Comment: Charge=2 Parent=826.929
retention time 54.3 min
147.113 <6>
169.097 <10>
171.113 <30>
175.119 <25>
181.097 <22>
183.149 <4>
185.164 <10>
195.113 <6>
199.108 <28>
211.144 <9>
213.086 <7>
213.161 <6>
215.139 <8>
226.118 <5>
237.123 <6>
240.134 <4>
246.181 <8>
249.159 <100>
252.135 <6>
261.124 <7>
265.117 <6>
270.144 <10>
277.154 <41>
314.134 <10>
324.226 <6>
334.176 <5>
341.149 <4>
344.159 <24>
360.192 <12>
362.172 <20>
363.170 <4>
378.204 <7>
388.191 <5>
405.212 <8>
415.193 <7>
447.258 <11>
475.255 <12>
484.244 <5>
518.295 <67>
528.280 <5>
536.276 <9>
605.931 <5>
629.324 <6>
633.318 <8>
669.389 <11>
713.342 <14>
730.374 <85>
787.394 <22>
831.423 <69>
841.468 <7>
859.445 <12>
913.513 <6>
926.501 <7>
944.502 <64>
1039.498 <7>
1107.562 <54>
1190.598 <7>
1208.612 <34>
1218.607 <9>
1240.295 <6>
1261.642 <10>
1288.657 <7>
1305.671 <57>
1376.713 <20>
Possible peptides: {"YIAPTYLTPDTIER": 0.99}
Modifications: none
Bonds covered: 10 of 13
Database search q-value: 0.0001
Organism: Madurella mycetomatis
Precursor neutral mass: 1651.843 Da
Annotated peaks: 175.119: y1, 518.295: y4, 633.318: y5, 730.374: y6, 831.423: y7, 944.502: y8, 1107.562: y9, 1208.612: y10, 1305.671: y11, 1376.713: y12, 277.154: b2, 713.342: y6-NH3, 926.501: y8-H2O, 1190.598: y10-H2O, 1288.657: y11-NH3, 528.280: b5-H2O, 1218.607: b11-H2O, 249.159: a2, 169.097: AP internal, 171.113: PT-CO internal, 181.097: PT-H2O internal, 199.108: PT internal, 213.086: PD internal, 215.139: LT internal, 237.123: TY-CO internal, 252.135: APT-H2O internal, 265.117: TY internal, 270.144: APT internal, 314.134: TPD internal, 344.159: PTY-H2O internal, 360.192: TYL-H2O internal, 362.172: PTY internal, 378.204: TYL internal, 475.255: PTYL internal

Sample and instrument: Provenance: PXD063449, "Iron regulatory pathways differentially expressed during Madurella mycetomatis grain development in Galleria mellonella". Sample source (organism): Madurella mycetomatis. Conditions of this sample: strain: MM55; material: mycelia; treatment: iron limitation; time: 7 days; medium: iron-deplete yeast nitrogen base with glucose and glutamine, pH 6.5; extract: SDS lysate, FASP tryptic digest. Cleavage enzyme: trypsin. MS2 spectra: HCD, acquired on Q Exactive.